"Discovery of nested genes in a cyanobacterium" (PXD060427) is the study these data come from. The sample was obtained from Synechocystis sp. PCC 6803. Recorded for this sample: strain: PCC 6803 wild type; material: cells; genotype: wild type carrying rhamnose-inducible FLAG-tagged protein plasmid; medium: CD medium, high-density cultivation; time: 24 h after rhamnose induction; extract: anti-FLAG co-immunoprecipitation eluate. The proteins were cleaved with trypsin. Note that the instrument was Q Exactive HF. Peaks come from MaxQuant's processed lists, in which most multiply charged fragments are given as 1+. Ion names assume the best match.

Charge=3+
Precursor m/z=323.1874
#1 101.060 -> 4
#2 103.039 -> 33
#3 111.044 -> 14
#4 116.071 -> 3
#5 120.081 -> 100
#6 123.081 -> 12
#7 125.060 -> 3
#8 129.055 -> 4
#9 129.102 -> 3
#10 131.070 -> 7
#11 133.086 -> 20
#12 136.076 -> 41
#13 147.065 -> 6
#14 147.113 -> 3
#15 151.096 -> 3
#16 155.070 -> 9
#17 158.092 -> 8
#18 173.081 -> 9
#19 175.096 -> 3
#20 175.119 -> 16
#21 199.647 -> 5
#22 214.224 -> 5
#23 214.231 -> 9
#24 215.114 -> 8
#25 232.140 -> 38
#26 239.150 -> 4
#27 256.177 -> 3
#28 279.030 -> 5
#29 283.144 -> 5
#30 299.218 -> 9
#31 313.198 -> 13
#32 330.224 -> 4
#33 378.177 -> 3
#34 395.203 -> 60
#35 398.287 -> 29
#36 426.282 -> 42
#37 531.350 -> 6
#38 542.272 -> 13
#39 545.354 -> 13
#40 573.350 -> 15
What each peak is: b(2)-17^2+ = 120.08 | immonium Y = 136.08 | y(1)-17 = 158.09 | y(1) = 175.12 | y(2)-17 = 215.11 | y(2) = 232.14 | b(2)-17 = 239.15 | b(2) = 256.18 | b(3) = 313.20 | y(3)-17 = 378.18 | y(3) = 395.20 | a(4) = 398.29 | b(4) = 426.28 | y(4) = 542.27 | a(5) = 545.35 | b(5) = 573.35
Assignment: VRGIFYGR (very strong, 99%)
Mods: none
Elemental formula: C45H70N14O10
Calculated monoisotopic mass: 966.5399 Da
Mass error: +0.4 ppm
Explained intensity: 69%
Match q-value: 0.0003
Protein's organism: Synechocystis sp.
Stretches of unproven order: V1-R2